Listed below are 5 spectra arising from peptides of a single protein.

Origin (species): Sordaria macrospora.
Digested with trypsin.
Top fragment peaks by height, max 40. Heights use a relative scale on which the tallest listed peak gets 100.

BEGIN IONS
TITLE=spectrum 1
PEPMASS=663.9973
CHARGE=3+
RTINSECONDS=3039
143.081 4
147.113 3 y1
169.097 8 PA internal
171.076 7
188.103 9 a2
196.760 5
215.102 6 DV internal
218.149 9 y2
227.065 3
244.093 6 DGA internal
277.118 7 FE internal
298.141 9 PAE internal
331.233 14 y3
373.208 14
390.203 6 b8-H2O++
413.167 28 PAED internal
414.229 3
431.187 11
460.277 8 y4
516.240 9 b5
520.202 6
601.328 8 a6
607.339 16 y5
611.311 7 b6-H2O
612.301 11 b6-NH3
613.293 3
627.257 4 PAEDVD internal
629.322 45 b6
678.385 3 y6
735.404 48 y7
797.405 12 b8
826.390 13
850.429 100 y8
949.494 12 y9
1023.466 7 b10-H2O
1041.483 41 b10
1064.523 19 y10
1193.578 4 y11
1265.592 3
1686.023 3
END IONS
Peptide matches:
#1 NTGKDIPAEDVDGAFELAK: almost certain

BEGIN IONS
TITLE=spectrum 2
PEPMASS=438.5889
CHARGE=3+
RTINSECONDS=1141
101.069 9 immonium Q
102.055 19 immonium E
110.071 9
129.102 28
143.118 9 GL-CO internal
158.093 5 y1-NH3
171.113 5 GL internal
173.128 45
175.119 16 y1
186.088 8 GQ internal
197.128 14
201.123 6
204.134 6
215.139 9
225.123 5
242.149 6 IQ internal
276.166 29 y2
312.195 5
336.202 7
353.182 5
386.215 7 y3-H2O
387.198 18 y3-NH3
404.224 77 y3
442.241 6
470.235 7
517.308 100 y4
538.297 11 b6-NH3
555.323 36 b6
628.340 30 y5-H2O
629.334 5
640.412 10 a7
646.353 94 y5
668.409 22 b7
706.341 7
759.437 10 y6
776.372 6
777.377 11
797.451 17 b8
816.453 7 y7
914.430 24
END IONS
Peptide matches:
#1 LKGQAGLEIQTR: almost certain

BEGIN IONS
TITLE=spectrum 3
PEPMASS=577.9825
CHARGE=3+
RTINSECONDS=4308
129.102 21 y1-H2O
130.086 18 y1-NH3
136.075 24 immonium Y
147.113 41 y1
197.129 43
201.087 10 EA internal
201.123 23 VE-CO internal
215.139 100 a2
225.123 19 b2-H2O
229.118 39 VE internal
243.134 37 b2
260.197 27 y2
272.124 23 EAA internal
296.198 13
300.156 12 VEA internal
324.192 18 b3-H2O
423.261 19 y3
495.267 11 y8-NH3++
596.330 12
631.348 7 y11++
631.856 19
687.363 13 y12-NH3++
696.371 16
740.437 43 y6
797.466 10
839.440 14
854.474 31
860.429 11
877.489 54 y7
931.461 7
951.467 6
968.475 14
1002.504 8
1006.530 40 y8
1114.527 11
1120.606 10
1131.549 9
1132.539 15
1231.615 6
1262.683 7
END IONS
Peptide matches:
#1 ELVEAAIEHGFIYIK: almost certain

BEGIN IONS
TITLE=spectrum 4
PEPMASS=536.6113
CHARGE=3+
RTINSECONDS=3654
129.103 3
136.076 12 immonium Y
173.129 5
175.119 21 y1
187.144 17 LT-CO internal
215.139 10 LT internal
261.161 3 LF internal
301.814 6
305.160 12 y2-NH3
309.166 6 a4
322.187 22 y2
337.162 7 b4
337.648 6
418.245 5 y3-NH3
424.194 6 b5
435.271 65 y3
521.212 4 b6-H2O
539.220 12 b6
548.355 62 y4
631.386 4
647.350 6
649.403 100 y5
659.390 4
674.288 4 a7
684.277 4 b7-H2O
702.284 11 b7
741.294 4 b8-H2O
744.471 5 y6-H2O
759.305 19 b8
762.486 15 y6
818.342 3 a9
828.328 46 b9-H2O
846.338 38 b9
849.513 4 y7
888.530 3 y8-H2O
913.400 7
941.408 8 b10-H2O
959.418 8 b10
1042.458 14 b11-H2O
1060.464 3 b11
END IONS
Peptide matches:
#1 AGAHSDYGSLTLLFR: almost certain

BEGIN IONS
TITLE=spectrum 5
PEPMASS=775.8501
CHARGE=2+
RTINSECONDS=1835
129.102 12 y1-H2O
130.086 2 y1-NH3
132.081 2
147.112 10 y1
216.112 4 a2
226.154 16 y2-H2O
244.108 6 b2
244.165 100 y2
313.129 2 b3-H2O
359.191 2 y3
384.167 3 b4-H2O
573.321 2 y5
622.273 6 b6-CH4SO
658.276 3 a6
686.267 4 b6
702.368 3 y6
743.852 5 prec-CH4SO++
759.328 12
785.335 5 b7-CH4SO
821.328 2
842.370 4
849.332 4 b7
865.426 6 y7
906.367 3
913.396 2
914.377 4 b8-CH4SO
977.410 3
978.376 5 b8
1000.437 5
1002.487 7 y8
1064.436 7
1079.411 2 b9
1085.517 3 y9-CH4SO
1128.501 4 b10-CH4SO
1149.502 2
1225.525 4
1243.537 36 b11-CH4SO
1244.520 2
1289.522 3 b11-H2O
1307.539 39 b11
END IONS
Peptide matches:
#1 GWSAM[Oxidation]HYETLDPK: almost certain

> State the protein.
Fe2OG dioxygenase domain-containing protein (SMACR_04050, A0A8S8ZRS4).

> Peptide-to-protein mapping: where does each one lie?
ELVEAAIEHGFIYIK (25-39), NTGKDIPAEDVDGAFELAK (40-58), GWSAMHYETLDPK (80-92), AGAHSDYGSLTLLFR (200-214), LKGQAGLEIQTR (215-226).

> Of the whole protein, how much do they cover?
Coverage = 74/363 residues = 20%.